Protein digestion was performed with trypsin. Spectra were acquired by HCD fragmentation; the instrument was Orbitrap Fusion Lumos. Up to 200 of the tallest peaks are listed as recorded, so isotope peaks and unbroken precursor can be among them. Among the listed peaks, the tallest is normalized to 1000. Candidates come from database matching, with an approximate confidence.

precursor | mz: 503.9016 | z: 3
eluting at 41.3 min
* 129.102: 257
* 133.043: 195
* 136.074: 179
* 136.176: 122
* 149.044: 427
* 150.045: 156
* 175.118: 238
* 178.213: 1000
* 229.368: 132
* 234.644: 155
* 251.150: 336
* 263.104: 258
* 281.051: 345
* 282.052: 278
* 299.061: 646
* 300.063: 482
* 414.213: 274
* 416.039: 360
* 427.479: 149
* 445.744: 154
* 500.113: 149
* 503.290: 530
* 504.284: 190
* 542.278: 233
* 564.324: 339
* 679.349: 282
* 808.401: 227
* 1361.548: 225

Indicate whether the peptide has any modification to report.
Yes, as follows: carbamidomethylation on C5 and a diglycine remnant of ubiquitin on K9.

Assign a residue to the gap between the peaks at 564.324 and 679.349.
Peak-to-peak difference 115.025; matches aspartate (D), residue mass 115.027.

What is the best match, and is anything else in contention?
#1 LHYQC[+57.0215]EDFK[+114.0429]R (confidence 99%)

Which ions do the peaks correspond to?
- y3, 564.324
- b2, 251.150
- y4, 679.349
- b3, 414.213
- y1, 175.118
- b4, 542.278
- y5, 808.401
- immonium C(cam), 133.043
- immonium Y, 136.074